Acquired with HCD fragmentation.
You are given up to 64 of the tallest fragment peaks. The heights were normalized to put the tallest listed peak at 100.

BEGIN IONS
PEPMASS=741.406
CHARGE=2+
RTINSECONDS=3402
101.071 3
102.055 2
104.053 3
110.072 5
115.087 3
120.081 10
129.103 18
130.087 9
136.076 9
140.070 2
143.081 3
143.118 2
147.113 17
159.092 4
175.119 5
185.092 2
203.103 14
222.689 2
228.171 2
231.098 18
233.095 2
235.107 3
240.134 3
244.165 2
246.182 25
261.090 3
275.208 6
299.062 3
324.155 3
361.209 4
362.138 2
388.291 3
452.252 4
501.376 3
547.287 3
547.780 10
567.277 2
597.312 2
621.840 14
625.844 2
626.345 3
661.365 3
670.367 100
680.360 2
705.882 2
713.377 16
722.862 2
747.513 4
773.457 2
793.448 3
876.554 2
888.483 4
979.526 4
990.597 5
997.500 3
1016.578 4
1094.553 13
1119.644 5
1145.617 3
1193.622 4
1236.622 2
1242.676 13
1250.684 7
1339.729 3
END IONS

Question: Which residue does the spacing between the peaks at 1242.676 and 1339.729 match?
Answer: The match is proline (P): gap 97.053, residue mass 97.053.

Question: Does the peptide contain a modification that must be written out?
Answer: None.

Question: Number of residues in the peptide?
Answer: Peptide length = 13 residues.

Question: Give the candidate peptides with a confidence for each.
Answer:
- AAPPEKDILWDVK 0.99

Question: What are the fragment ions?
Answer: 102.06 [Imm-E], 115.09 [a2], 129.10 [y1-H2O], 130.09 [y1-NH3], 143.08 [b2], 147.11 [y1], 159.09 [Imm-W], 228.17 [y2-H2O], 240.13 [b3], 246.18 [y2], 324.16 [int(PPE)], 361.21 [y3], 452.25 [int(PPEK)], 547.29 [y4], 567.28 [int(PPEKD)], 621.84 [y10++], 661.37 [y11-H2O++], 670.37 [y11++], 680.36 [int(PPEKDI)], 705.88 [y12++], 773.46 [y6], 888.48 [y7], 1016.58 [y8], 1145.62 [y9], 1236.62 [b11], 1242.68 [y10], 1339.73 [y11]

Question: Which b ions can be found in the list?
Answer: b2, b3 and b11.

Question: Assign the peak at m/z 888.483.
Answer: That's y7 at m/z 888.483, in other words the last 7 residues (DILWDVK), charge 1+.

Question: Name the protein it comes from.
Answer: Leucine--tRNA ligase, mitochondrial (LARS2, Q15031), residues 669 to 681.

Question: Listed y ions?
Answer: y1, y2, y3, y4, y6, y7, y8, y9, y10, y11 and y12.